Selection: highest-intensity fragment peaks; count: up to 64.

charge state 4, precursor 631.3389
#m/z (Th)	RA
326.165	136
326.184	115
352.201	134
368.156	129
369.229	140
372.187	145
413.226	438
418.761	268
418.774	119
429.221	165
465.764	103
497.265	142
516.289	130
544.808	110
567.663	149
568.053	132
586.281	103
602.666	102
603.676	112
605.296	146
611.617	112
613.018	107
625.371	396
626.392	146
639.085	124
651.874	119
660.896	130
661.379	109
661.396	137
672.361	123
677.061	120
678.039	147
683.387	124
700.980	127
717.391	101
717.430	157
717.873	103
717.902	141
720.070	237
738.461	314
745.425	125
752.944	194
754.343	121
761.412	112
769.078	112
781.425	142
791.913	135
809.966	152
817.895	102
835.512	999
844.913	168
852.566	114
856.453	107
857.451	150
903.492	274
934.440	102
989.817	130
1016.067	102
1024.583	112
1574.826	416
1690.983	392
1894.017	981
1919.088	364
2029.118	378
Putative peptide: AFEQQIDWAIEKDLPIVIHTR [99%]
Mods: none | Precursor mass error: -2.5 ppm | Neutral mass: 2521.326 Da
Fragment matches:
y3 413.226
y15^3 602.666
y5 625.371
y11-H2O^2 651.874
y11^2 660.896
y11^2 isotope 661.396
y12^2 717.430
y6 738.461
y13^2 752.944
y7 835.512
y15^2 903.492
y14 1690.983
y16 1919.088
y17-H2O 2029.118

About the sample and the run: This one is from Chryseobacterium nematophagum. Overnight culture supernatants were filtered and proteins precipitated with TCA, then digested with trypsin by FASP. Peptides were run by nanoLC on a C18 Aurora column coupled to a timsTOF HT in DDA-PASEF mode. Digestion of the proteins employed trypsin. Which instrument? timsTOF HT.